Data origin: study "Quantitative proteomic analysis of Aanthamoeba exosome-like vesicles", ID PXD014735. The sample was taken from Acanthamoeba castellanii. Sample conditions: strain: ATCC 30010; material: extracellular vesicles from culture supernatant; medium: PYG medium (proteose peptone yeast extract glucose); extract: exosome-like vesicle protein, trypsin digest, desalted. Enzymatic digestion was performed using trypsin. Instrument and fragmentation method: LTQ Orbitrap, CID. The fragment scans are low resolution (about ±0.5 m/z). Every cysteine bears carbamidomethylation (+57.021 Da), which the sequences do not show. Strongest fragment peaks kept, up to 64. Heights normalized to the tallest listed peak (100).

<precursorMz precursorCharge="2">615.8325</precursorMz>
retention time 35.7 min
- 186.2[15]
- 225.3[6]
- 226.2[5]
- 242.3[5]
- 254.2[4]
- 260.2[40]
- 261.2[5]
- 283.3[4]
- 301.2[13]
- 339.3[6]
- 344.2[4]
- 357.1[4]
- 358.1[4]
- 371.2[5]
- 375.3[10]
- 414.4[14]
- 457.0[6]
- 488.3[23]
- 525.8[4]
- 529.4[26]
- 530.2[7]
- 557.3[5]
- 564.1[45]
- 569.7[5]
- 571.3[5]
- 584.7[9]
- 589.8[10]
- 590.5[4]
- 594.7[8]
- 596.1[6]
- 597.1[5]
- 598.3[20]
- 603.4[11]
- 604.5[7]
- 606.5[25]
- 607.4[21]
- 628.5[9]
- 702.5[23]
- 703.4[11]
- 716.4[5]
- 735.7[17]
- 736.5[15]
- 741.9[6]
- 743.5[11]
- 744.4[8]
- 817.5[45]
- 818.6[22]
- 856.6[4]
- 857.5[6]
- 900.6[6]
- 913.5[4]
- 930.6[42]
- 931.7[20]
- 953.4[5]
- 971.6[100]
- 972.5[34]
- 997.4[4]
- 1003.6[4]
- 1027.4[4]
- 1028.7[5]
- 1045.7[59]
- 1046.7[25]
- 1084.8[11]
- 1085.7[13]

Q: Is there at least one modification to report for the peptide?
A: Nope.

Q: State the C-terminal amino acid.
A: The residue is lysine (K).

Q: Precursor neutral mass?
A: The expression (m/z − 1.00728) × 2 evaluates to 1229.650 Da.

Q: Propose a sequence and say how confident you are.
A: GKDIDVDIDIK (99%)

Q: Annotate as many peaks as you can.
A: 186.2 = b2 | 242.3 = y2-H2O | 260.2 = y2 | 283.3 = b3-H2O | 301.2 = b3 | 375.3 = y3 | 414.4 = b4 | 488.3 = y4 | 529.4 = b5 | 530.2 = b5 iso1 | 603.4 = y5 | 628.5 = b6 | 702.5 = y6 | 703.4 = y6 iso1 | 743.5 = b7 | 817.5 = y7 | 818.6 = y7 iso1 | 856.6 = b8 | 913.5 = y8-NH3 | 930.6 = y8 | 931.7 = y8 iso1 | 971.6 = b9 | 972.5 = b9 iso1 | 1028.7 = y9-NH3 | 1045.7 = y9 | 1046.7 = y9 iso1

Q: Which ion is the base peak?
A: The peak at m/z 971.6 comes from b9, that is, the first 9 residues (GKDIDVDID), charge 1+.

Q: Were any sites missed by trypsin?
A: missed=1; after K2.

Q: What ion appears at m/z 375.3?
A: What appears at m/z 375.3 is y3, namely the last 3 residues (DIK), charge 1+.

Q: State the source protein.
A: Uncharacterized protein (ACA1_376780, L8HHM4), residues 62 to 72.